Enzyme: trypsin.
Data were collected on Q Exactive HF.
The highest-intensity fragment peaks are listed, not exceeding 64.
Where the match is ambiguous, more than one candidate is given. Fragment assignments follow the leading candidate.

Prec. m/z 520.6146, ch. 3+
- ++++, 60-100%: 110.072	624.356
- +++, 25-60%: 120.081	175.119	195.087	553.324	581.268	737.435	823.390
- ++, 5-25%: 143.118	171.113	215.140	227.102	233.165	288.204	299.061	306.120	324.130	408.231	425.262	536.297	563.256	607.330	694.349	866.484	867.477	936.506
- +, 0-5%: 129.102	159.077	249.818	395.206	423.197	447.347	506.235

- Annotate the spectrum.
  175.119 y1 | 288.204 y2 | 425.262 y3 | 553.324 y4 | 624.356 y5 | 737.435 y6 | 866.484 y7 | 195.087 b2 | 324.130 b3 | 423.197 b4 | 581.268 b6 | 694.349 b7 | 823.390 b8 | 408.231 y3-17 | 536.297 y4-17 | 607.330 y5-17 | 306.120 b3-18 | 506.235 b5-18 | 563.256 b6-18 | 395.206 a4 | 143.118 int. GL-28 | 159.077 int. TG | 171.113 int. GL | 110.072 imm(H)

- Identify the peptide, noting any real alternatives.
  - HGEVTGLELAQHIR (0.99)

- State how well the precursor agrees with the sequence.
  The m/z should be 520.6145 in theory, so the error is +0.2 ppm.

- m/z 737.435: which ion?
  m/z 737.435 is identified as y6, representing the last 6 residues (LAQHIR), charge 1+.

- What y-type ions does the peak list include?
  y1, y2, y3, y4, y5, y6 and y7.

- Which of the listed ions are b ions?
  b2, b3, b4, b6, b7 and b8.